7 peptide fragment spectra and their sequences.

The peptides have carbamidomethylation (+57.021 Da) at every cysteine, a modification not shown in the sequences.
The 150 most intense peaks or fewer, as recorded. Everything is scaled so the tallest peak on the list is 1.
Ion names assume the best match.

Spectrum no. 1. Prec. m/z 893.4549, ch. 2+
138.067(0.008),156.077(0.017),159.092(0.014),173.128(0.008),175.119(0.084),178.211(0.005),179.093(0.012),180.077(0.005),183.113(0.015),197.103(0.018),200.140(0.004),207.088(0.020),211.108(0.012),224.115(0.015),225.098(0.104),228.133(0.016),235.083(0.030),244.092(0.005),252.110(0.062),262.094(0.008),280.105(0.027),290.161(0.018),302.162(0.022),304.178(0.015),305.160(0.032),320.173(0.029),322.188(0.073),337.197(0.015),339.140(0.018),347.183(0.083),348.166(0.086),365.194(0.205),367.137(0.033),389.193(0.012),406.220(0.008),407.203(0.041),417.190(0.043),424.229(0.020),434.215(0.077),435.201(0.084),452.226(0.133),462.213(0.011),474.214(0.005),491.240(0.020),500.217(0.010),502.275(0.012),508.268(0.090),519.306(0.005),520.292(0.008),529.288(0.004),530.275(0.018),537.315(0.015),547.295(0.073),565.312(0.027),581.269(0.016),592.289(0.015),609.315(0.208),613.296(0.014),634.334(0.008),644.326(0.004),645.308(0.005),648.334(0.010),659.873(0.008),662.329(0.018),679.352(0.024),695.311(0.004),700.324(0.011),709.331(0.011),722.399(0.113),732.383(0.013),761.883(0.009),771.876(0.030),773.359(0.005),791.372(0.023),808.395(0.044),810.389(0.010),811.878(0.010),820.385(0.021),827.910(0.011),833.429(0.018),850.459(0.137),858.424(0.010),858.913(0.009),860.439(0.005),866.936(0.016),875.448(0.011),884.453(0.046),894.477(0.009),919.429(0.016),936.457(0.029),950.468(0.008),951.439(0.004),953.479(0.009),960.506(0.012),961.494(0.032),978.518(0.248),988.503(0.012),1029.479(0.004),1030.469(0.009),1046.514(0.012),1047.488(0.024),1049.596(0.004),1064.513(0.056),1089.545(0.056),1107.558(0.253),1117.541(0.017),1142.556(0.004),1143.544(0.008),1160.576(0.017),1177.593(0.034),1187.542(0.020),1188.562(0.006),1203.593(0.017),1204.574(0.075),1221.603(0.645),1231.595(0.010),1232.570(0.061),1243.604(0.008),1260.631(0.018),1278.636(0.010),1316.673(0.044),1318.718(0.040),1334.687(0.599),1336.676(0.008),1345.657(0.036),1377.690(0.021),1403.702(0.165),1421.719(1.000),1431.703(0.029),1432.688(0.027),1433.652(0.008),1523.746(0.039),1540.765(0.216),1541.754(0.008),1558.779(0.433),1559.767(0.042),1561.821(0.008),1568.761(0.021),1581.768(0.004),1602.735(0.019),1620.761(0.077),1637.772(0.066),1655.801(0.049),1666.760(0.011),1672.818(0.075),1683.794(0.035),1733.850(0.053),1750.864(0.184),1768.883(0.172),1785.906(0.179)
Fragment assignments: 175.119 [y1]; 322.188 [y2]; 508.268 [y3]; 609.315 [y4]; 722.399 [y5]; 850.459 [y6]; 978.518 [y7]; 1107.558 [y8]; 1221.603 [y9]; 1334.687 [y10]; 1421.719 [y11]; 1558.779 [y12]; 1672.818 [y13]; 228.133 [b2]; 365.194 [b3]; 452.226 [b4]; 565.312 [b5]; 679.352 [b6]; 808.395 [b7]; 936.457 [b8]; 1064.513 [b9]; 1177.593 [b10]; 1278.636 [b11]; 304.178 [y2-H2O]; 305.160 [y2-NH3]; 491.240 [y3-NH3]; 592.289 [y4-NH3]; 833.429 [y6-NH3]; 960.506 [y7-H2O]; 961.494 [y7-NH3]; 1089.545 [y8-H2O]; 1203.593 [y9-H2O]; 1204.574 [y9-NH3]; 1316.673 [y10-H2O]; 1403.702 [y11-H2O]; 1540.765 [y12-H2O]; 1655.801 [y13-NH3]; 827.910 [y13-H2O++]; 211.108 [b2-NH3]; 347.183 [b3-H2O]; 348.166 [b3-NH3]; 434.215 [b4-H2O]; 435.201 [b4-NH3]; 547.295 [b5-H2O]; 662.329 [b6-NH3]; 791.372 [b7-NH3]; 919.429 [b8-NH3]; 1047.488 [b9-NH3]; 1160.576 [b10-NH3]; 1260.631 [b11-H2O]; 200.140 [a2]; 337.197 [a3]; 424.229 [a4]; 537.315 [a5]; 884.453 [prec-H2O++]; 1785.906 [prec]; 197.103 [internal HS-CO]; 207.088 [internal HS-H2O]; 224.115 [internal NH-CO]; 225.098 [internal HS]; 244.092 [internal NE]; 252.110 [internal NH]; 339.140 [internal NHS]; 159.092 [Imm-W]
Candidate: LNHSLNEQQITWFR (0.99)
Modified residues: none
Precursor error: -0.3 ppm
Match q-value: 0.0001
Source protein: Aconitate hydratase, mitochondrial (LOC113494725, A0A7E5VL02)

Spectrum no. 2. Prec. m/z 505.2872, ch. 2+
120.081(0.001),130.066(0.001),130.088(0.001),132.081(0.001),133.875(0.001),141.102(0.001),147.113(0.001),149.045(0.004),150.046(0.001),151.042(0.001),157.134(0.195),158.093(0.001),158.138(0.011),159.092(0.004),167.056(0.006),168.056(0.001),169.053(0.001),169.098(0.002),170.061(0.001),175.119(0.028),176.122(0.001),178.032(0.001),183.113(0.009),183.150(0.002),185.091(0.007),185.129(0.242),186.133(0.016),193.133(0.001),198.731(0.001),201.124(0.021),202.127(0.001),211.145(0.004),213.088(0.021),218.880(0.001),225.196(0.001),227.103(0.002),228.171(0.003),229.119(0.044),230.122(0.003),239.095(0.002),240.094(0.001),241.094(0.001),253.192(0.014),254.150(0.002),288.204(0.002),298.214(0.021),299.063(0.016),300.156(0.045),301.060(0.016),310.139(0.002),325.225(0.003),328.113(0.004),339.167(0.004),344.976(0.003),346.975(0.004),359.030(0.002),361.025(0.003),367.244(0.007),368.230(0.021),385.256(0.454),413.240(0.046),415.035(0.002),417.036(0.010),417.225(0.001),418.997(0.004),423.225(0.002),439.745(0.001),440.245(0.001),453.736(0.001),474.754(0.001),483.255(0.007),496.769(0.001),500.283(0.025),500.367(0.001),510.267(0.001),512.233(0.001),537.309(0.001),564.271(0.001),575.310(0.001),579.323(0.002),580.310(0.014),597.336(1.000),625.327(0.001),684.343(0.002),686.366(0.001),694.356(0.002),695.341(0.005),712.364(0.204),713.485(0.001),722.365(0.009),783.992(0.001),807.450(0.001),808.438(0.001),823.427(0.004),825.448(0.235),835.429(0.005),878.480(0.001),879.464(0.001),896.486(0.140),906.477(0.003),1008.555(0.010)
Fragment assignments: 175.119 [y1]; 288.204 [y2]; 385.256 [y3]; 500.283 [y4]; 597.336 [y5]; 712.364 [y6]; 825.448 [y7]; 896.486 [y8]; 185.129 [b2]; 298.214 [b3]; 413.240 [b4]; 158.093 [y1-NH3]; 367.244 [y3-H2O]; 368.230 [y3-NH3]; 483.255 [y4-NH3]; 579.323 [y5-H2O]; 580.310 [y5-NH3]; 694.356 [y6-H2O]; 695.341 [y6-NH3]; 878.480 [y8-H2O]; 879.464 [y8-NH3]; 439.745 [y8-H2O++]; 157.134 [a2]; 183.150 [internal PL-CO]; 185.091 [internal DP-CO]; 201.124 [internal LD-CO]; 211.145 [internal PL]; 213.088 [internal DP]; 229.119 [internal LD]; 300.156 [internal ALD]; 310.139 [internal PDP]; 328.113 [internal DPD]; 423.225 [internal PDPL]; 158.138 [a2 isotope]; 176.122 [y1 isotope]; 186.133 [b2 isotope]; 202.127 [internal LD-CO isotope]; 230.122 [internal LD isotope]
Candidate: LALDPDPLR (0.99)
Modified residues: none
Precursor error: -0.5 ppm
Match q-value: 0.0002
Source protein: Myosin heavy chain 95F isoform X1 (LOC113500466, A0A7E5W9C5)

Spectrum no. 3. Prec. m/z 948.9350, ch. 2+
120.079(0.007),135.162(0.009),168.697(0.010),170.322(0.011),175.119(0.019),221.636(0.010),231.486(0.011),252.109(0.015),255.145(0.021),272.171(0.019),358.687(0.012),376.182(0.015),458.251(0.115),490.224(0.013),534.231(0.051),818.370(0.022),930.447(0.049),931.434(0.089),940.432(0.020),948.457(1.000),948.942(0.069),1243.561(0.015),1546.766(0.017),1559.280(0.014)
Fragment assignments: 376.182 [y3]; 490.224 [y4]; 534.231 [b4]; 931.434 [b7]; 1243.561 [b10-NH3]; 940.432 [prec-NH3++]; 120.079 [Imm-F]
Candidate: DRFDHFLQNSFNNDK (0.90)
Modified residues: none
Precursor error: +0.2 ppm
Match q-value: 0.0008

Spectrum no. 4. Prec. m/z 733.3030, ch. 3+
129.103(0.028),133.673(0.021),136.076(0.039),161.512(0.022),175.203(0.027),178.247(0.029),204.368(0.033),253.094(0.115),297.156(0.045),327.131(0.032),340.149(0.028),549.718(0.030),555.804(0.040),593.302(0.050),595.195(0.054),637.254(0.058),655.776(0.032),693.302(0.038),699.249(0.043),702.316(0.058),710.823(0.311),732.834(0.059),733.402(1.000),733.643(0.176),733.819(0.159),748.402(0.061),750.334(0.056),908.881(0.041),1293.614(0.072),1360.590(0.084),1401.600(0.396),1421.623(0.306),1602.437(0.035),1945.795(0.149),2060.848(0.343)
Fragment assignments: 593.302 [y4]; 297.156 [y4++]; 750.334 [y11++]; 908.881 [y14++]; 1945.795 [y15]; 2060.848 [y16]; 253.094 [b2]; 699.249 [b6]; 136.076 [Imm-Y]
Candidate: HDEAMDEEEYQLDMMRR (0.90)
Modified residues: none
Precursor error: -0.1 ppm
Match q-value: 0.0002
Source protein: Eukaryotic translation initiation factor 3 subunit H (LOC113501042, A0A7E5WAY5)

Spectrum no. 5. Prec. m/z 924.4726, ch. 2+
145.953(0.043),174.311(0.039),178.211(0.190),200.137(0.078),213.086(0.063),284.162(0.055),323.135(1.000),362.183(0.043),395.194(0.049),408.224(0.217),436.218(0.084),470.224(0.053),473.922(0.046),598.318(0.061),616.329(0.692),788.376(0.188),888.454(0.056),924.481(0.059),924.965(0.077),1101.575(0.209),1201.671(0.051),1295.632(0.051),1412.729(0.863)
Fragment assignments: 616.329 [y5]; 788.376 [y7]; 1101.575 [y10]; 1412.729 [y13]; 323.135 [b3]; 436.218 [b4]; 598.318 [y5-H2O]; 408.224 [a4]; 213.086 [internal PD]; 470.224 [internal DPKE]
Candidate: [Gln->pyro-Glu]-QPNLPDVTLVGDPKEDK (0.90)
Modified residues: cyclisation to pyroglutamate on the N-terminus
Precursor error: -0.3 ppm
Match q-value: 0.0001
Source protein: Src substrate cortactin isoform X1 (LOC113499222, A0A7E5W471)

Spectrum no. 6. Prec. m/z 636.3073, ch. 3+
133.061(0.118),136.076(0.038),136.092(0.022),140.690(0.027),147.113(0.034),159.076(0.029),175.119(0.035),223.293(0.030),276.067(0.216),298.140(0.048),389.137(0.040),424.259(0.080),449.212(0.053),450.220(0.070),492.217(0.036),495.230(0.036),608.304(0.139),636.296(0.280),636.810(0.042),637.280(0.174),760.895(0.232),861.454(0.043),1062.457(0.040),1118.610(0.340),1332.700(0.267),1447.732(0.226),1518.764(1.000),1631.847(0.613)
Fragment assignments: 175.119 [y1]; 861.454 [y7]; 1118.610 [y9]; 1332.700 [y11]; 1447.732 [y12]; 1518.764 [y13]; 1631.847 [y14]; 276.067 [b2]; 136.092 [y2-NH3++]; 136.076 [Imm-Y]
Candidate: DCIADVDTRPAYQNLR (0.90)
Modified residues: only the fixed ones
Precursor error: -0.1 ppm
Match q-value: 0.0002

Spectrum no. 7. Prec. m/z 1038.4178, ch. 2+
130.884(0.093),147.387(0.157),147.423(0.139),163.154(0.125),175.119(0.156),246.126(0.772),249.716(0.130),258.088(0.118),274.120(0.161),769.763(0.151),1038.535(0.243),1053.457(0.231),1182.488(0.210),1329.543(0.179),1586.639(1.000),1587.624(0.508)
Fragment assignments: 175.119 [y1]; 1053.457 [y8]; 1182.488 [y9]; 1329.543 [y10]; 1586.639 [y12]; 274.120 [b2]; 246.126 [a2]
Candidate: CITDPCFEDVNNCFER (0.90)
Modified residues: only the fixed ones
Precursor error: +1.3 ppm
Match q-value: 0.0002

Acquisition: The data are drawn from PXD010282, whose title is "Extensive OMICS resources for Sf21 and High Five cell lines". Species listed for the study: Spodoptera frugiperda and Trichoplusia ni. The peptides result from digestion with trypsin. Processing: isotope clusters collapsed and converted to charge 1; other peaks left as measured.